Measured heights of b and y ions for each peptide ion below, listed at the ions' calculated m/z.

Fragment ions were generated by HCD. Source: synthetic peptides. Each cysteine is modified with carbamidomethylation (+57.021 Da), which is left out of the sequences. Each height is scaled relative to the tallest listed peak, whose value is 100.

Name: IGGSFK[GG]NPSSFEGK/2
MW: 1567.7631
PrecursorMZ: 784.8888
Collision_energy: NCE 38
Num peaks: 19
147.113 9 y1
171.113 11 b2
204.134 39 y2
228.134 9 b3
315.166 25 b4
333.177 16 y3
462.235 3 b5
480.245 16 y4
554.275 2 y9++
567.277 19 y5
654.309 11 y6
671.325 3 y11++
704.373 6 b6
728.347 2 y13++
751.362 100 y7
818.416 4 b7
865.405 36 y8
1107.543 8 y9
1254.611 2 y10

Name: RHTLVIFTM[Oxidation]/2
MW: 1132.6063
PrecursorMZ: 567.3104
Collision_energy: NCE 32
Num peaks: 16
166.053 100 y1
254.653 3 b4++
267.101 95 y2
294.167 2 b2
304.187 9 b5++
360.729 6 b6++
395.215 4 b3
414.169 21 y3
434.264 3 b7++
484.787 4 b8++
508.299 16 b4
527.253 5 y4
607.367 73 b5
720.452 91 b6
867.520 70 b7
968.568 18 b8

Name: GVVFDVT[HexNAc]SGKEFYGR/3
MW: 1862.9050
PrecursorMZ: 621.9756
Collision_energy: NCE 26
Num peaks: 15
157.097 83 b2
175.119 6 y1
232.140 8 y2
256.166 100 b3
403.234 7 b4
518.261 25 b5
542.272 22 y4
617.329 11 b6
671.315 11 y5
673.833 7 y10++
731.346 36 y11++
804.881 91 y12++
854.415 58 y13++
856.431 29 y7
943.463 29 y8

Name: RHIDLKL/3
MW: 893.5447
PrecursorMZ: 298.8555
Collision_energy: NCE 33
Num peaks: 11
132.102 13 y1
147.587 25 b2++
204.129 3 b3++
260.197 27 y2
261.643 53 b4++
294.167 69 b2
373.281 2 y3
407.251 8 b3
488.308 3 y4
522.278 100 b4
635.362 5 b5

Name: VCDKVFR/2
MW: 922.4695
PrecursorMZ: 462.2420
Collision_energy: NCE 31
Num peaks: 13
175.119 12 y1
260.106 11 b2
275.179 2 y4++
322.187 11 y2
332.692 3 y5++
375.133 4 b3
412.708 100 y6++
421.256 18 y3
503.228 3 b4
549.351 25 y4
602.297 2 b5
664.378 52 y5
824.408 28 y6

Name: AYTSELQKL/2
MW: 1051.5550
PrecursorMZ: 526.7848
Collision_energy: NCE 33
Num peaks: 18
132.102 8 y1
235.108 62 b2
260.197 66 y2
336.155 14 b3
359.211 1 y6++
388.255 21 y3
409.735 3 y7++
423.187 2 b4
461.237 3 b8++
491.266 2 y8++
501.340 24 y4
552.230 2 b5
630.382 19 y5
665.314 3 b6
717.414 48 y6
818.462 100 y7
921.468 1 b8
981.525 5 y8

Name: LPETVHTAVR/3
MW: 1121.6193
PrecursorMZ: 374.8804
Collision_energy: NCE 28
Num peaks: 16
175.119 12 y1
211.144 3 b2
223.640 2 y4++
274.187 4 y2
292.169 22 y5++
339.184 1 b6++
341.703 7 y6++
345.224 16 y3
392.227 21 y7++
446.272 46 y4
456.749 31 y8++
505.275 100 y9++
583.331 46 y5
682.399 14 y6
783.447 30 y7
912.490 11 y8

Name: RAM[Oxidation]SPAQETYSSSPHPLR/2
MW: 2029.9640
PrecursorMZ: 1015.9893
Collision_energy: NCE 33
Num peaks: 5
175.119 100 y1
385.256 50 y3
619.367 25 y5
1144.575 50 y10
1569.766 50 y14

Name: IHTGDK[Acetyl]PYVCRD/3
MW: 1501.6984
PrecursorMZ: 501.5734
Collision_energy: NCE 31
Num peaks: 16
251.150 39 b2
275.126 3 y4++
290.146 4 y2
347.680 16 b6++
352.198 10 b3
396.206 8 b7++
405.184 45 y6++
409.219 2 b4
450.177 62 y3
490.237 2 y7++
524.246 15 b5
549.245 98 y4
694.352 78 b6
712.308 67 y5
809.361 100 y6
954.468 7 b8

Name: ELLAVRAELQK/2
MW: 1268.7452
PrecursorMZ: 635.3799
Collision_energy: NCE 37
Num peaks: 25
147.113 56 y1
243.134 100 b2
275.171 14 y2
356.218 18 b3
377.235 1 b7++
388.255 14 y3
422.256 1 y7++
427.255 8 b4
441.756 1 b8++
457.775 6 y8++
514.317 21 y9++
517.298 3 y4
526.324 2 b5
570.859 12 y10++
588.335 6 y5
682.425 10 b6
744.436 14 y6
753.462 21 b7
843.505 26 y7
882.504 77 b8
914.542 63 y8
995.588 37 b9
1027.626 63 y9
1123.647 26 b10
1140.710 5 y10